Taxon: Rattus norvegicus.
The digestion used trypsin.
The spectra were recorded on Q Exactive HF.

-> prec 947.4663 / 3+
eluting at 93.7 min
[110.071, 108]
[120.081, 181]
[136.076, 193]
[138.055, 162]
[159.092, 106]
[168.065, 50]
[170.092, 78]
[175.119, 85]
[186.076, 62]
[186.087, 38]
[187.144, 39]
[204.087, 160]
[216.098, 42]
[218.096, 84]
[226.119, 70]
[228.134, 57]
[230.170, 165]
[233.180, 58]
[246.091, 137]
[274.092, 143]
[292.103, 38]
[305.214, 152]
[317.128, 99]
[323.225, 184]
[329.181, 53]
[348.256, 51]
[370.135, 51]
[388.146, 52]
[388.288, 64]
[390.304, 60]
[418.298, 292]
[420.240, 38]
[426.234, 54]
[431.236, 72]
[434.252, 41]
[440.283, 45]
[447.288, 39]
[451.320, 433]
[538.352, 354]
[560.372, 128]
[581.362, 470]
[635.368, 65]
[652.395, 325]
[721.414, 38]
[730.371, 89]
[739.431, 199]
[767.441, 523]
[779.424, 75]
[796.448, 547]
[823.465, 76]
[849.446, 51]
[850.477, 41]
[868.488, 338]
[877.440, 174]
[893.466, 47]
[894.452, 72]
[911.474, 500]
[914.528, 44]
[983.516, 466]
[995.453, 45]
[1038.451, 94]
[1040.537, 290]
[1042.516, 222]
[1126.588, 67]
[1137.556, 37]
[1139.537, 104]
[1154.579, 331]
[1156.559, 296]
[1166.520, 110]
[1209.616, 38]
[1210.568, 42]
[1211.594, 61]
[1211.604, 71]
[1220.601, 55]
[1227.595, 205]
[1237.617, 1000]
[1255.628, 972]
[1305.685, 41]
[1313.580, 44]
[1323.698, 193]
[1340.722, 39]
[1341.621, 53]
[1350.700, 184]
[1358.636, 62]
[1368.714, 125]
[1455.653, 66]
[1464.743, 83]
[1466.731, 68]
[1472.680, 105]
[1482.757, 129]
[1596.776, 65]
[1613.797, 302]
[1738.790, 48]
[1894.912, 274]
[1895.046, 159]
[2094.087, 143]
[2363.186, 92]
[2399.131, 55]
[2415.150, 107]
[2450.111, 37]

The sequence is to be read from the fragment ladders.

The precursor has m/z 947.4663 and charge 3+, which gives a neutral mass of 2839.377 Da.

The y series goes from the C-terminus, and its starting value is water plus a proton (19.018):
y1 451.320: +432.302 = K(+304.21)
y2 538.352: +87.032 = S
y3 652.395: +114.043 = N
y4 739.431: +87.036 = S
y5 796.448: +57.017 = G
y6 911.474: +115.026 = D
y7 1042.516: +131.042 = M
y8 1156.559: +114.043 = N
y9 1227.595: +71.036 = A
y10 1358.636: +131.041 = M
y11 1472.680: +114.044 = N
Taking the last y ion from MH+ leaves 1367.70 = a gap (residues unknown)

b-ion ladder, read starting at the N-terminus, from a single proton (1.007):
b1 418.298: +417.291 = L/I with the terminal +304.21
b2 581.362: +163.064 = Y
b3 767.441: +186.079 = W
b4 868.488: +101.047 = T
b5 983.516: +115.028 = D
b6 1040.537: +57.021 = G
b7 1154.579: +114.042 = N
b8 1255.628: +101.049 = T
b9 1368.714: +113.086 = L/I
b10 1482.757: +114.043 = N
b11 1613.797: +131.040 = M

The match is (tmtpro)-LYWTDGNTINMANMDGSNSK(tmtpro) (calculated mass 2839.377 Da). The steps do not tell L from I, so the letters chosen there are not shown by the ladders.

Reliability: 0.99
Identified fragments:
1237.617,b8-H2O
1255.628,b8
796.448,y5
767.441,b3
911.474,y6
581.362,b2
983.516,b5
451.320,y1
538.352,y2
868.488,b4
1154.579,b7
652.395,y3
1613.797,b11
1156.559,y8
418.298,b1
1040.537,b6
1042.516,y7
1227.595,y9
739.431,y4
136.076,Y immonium
1350.700,b9-H2O
305.214,intact tag
246.091,internal-NM
1482.757,b10
1368.714,b9
159.092,W immonium
1472.680,y11
1139.537,y8-NH3
317.128,internal-NMA
218.096,internal-NM-CO
1464.743,b10-H2O
779.424,y5-NH3
894.452,y6-NH3
1126.588,a7
1455.653,y11-NH3
635.368,y3-NH3
1596.776,b11-NH3
1358.636,y10
390.304,a1
228.134,internal-IN
329.181,internal-NTI
1341.621,y10-NH3
388.146,internal-TDGN
893.466,y6-H2O
216.098,internal-NT
1210.568,y9-NH3
850.477,b4-H2O
1340.722,a9
721.414,y4-H2O
186.087,internal-AN
1137.556,b7-NH3